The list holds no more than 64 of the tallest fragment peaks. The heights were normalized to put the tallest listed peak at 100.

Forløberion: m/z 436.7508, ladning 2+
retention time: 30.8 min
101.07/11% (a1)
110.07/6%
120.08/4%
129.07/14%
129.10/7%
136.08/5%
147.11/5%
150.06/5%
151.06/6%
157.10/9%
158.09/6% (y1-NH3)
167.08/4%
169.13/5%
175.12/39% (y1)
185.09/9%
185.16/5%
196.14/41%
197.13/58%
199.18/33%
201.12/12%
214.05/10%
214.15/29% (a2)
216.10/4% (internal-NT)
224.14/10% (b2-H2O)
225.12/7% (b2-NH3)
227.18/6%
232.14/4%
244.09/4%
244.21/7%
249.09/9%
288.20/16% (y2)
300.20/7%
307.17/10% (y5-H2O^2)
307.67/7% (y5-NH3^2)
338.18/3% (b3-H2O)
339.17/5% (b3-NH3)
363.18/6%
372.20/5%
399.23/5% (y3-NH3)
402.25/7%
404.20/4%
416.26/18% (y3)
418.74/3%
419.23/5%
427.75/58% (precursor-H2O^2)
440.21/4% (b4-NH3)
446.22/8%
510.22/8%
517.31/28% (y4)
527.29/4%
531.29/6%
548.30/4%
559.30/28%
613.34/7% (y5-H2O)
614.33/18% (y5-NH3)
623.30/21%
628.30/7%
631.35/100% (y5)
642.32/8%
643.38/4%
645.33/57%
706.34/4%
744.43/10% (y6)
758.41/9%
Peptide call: QINTQLR (confidence 99%)
Molecular formula: C36H65N13O12
Theoretical neutral mass: 871.4876 Da
Precursor error: -0.6 ppm
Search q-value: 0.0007
Observed mass: 871.487 Da
Further peaks fit a co-eluting peptide: LINEVQR [z=2] - b2 227.18, y3 402.25, y4 531.29, y5 645.33, y6 758.41

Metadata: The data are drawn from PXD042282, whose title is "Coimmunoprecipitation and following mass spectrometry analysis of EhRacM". In terms of species, the sample is from Entamoeba histolytica HM-1:IMSS. Experimental condition: strain: HM-1:IMSS; material: trophozoites; genotype: empty vector (pEhEx-HA mock); treatment: DSP crosslinking; medium: BIS medium; extract: anti-HA co-immunoprecipitation eluate. Proteolysis: trypsin. The instrument was Orbitrap Fusion Lumos.